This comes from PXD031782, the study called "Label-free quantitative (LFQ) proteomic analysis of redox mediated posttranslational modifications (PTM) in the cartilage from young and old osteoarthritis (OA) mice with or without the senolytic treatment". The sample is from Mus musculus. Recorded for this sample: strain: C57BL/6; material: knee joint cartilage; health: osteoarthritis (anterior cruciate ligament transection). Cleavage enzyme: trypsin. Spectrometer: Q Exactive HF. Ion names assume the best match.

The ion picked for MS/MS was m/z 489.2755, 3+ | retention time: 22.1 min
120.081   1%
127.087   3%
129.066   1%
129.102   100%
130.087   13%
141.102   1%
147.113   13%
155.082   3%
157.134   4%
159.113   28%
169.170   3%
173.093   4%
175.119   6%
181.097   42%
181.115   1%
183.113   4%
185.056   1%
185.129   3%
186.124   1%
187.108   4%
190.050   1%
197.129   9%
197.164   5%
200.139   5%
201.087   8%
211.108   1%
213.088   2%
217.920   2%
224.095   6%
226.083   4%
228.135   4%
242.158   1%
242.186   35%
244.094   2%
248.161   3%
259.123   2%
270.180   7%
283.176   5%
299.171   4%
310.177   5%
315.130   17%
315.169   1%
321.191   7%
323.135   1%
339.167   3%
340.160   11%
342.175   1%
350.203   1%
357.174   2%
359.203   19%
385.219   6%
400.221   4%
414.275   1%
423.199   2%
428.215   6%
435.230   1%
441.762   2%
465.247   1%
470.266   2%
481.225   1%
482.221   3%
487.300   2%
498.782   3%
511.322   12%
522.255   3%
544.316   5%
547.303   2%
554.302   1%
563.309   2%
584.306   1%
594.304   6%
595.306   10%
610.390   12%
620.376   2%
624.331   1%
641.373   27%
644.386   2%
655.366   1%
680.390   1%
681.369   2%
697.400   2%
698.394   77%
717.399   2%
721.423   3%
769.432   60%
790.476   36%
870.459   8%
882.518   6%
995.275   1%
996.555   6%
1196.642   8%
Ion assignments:
- internal GP-CO, 127.087
- internal AG, 129.066
- a1, 129.102
- internal GP, 155.082
- internal LA-CO, 157.134
- internal AE-CO, 173.093
- y1, 175.119
- internal LA, 185.129
- internal GK, 186.124
- internal NL-CO, 200.139
- internal AE, 201.087
- internal EN-H2O, 226.083
- internal NL, 228.135
- a2, 242.186
- internal EN, 244.094
- b2, 270.180
- internal PGK, 283.176
- internal NLA, 299.171
- internal AEN, 315.130
- y6(2+), 321.191
- internal ENL-H2O, 339.167
- y3-NH3, 342.175
- internal ENL, 357.174
- y3, 359.203
- y8(2+), 385.219
- internal LAEN, 428.215
- y9(2+), 441.762
- b4, 470.266
- y4, 487.300
- y10(2+), 498.782
- y5, 544.316
- y11(2+), 563.309
- b5, 584.306
- y6, 641.373
- y13(2+), 655.366
- y7-H2O, 680.390
- y7-NH3, 681.369
- b6, 697.400
- y7, 698.394
- y8, 769.432
- y9, 882.518
- y10, 996.555
- y12, 1196.642
Peptide candidates:
1) (+57.02)-VLAENLAGPGKPSR (prob. 85%)
2) something unlisted (prob. 15%)
Theoretical neutral mass: 1464.8049 Da
Mass error: -0.1 ppm
Matched intensity: 63%
Cleavages seen: 12 of 13
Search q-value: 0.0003
Neutral mass: 1464.805 Da